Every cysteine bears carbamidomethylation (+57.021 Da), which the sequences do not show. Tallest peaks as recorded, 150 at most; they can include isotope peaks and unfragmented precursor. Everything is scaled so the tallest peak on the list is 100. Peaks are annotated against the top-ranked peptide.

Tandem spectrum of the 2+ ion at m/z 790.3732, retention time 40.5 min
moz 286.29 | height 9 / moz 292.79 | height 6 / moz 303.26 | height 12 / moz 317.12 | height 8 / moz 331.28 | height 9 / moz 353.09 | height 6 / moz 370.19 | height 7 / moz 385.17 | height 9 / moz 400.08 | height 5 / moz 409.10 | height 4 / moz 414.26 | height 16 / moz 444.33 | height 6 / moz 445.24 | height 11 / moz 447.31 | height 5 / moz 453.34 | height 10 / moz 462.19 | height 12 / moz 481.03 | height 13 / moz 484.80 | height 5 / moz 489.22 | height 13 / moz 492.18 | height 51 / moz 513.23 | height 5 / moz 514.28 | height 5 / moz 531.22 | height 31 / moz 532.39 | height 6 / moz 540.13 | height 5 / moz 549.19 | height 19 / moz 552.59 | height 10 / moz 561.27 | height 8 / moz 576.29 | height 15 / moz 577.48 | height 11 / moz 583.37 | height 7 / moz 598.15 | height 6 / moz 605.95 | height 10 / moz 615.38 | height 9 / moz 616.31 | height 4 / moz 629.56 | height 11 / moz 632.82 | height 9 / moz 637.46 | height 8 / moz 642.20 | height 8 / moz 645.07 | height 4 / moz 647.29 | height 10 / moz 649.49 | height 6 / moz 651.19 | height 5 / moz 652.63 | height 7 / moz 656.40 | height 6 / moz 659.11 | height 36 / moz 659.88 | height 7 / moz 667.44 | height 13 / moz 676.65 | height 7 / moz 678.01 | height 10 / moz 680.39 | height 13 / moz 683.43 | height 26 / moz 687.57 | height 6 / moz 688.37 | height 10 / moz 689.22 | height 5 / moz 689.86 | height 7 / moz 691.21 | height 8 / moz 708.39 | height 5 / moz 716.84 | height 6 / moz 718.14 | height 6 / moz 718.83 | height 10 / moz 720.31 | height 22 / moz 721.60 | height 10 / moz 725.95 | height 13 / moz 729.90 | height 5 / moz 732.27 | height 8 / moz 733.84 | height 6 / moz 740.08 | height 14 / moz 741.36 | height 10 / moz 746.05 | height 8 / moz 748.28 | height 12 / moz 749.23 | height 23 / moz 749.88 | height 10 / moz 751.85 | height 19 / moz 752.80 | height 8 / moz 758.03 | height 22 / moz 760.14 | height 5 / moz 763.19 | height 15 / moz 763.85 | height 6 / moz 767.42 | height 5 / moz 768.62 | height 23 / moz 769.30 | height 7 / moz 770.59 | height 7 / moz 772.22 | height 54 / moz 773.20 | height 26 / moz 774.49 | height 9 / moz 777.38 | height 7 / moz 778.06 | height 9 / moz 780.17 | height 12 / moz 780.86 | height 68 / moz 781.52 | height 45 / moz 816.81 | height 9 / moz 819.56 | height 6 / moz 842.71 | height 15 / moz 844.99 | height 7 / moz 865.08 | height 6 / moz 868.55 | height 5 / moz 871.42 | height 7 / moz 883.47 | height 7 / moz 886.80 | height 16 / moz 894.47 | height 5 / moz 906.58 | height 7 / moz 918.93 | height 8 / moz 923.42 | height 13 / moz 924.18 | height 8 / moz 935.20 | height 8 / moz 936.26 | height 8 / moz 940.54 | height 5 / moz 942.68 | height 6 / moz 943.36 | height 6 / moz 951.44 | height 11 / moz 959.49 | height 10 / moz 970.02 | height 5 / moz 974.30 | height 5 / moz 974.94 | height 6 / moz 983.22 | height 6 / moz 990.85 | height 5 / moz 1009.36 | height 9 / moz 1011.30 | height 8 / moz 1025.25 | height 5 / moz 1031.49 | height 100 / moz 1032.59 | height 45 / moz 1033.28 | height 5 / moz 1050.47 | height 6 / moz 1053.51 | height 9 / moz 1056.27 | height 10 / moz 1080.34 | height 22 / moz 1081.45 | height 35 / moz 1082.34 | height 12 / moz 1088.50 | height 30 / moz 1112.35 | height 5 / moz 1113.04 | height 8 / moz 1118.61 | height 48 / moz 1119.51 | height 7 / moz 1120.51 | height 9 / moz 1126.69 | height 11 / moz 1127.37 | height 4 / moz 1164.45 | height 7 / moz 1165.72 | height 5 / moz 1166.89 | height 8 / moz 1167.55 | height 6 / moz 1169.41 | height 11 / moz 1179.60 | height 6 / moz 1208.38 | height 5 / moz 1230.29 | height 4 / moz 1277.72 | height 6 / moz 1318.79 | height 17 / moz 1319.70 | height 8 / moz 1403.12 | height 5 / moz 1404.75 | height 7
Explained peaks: {"492.18": "y4", "720.31": "y6 +NN", "1031.49": "y9 +PDV", "1118.61": "y10 +S", "740.08": "y13^2+ +CSI", "462.19": "b4", "549.19": "b5 +S", "1088.50": "b10", "531.22": "b5-H2O", "1167.55": "b11-H2O", "780.86": "parent-H2O^2+", "532.39": "b5-H2O iso1", "1032.59": "y9 iso1", "1119.51": "y10 iso1"}
Call: TCSISPDVNNPGYR (low, 50%); else TCSLSPDVNNPGYR (low, 50%)
I/L variants: identical fragment masses.
Precursor neutral mass: 1578.732 Da

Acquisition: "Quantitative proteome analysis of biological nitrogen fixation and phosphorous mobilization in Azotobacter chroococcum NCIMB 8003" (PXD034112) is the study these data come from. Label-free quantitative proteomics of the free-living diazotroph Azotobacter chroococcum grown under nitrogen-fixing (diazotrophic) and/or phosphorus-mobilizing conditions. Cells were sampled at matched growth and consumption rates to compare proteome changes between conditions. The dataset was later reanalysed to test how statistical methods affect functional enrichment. Sample details: organism: Azotobacter chroococcum; strain: NCIMB 8003; material: cells. Proteins were proteolysed with trypsin. Tandem mass spectra were obtained on Orbitrap Fusion by means of CID fragmentation. Fragment m/z values are accurate only to about 0.5.